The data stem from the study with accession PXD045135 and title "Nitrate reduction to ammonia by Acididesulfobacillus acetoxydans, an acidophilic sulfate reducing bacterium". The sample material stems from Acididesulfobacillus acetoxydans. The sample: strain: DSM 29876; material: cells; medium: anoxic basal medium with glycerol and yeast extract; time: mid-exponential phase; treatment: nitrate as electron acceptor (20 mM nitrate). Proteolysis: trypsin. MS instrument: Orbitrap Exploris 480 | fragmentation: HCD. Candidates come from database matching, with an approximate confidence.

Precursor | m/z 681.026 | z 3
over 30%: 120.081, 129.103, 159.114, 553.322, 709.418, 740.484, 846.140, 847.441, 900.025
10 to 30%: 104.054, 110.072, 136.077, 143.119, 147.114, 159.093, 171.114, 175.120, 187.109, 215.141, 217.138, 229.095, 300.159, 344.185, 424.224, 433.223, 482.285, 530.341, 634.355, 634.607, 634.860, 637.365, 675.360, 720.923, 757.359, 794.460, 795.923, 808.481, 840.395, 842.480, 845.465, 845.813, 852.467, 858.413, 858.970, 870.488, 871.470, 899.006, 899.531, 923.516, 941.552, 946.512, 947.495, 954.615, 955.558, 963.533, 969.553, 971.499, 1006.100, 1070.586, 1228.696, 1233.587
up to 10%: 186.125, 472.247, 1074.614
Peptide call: FMGHGVQTLFDVGVAGLHR
Confidence: confident
Chemical formula: C92H141N27O24S; Calculated mass: 2040.0363 Da; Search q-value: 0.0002; Organism: Acididesulfobacillus acetoxydans; Observed mass: 2040.056 Da
Peak labels:
709.418	y7
553.322	y5
120.081	immonium F
175.120	y1
482.285	y4
110.072	immonium H
858.413	b8
923.516	y9
675.360	precursor-NH3 3+
1233.587	b11
1070.586	y10
104.054	immonium M
947.495	y18 2+
808.481	y8
971.499	b9
757.359	b7
840.395	b8-H2O
634.355	y12-NH3 2+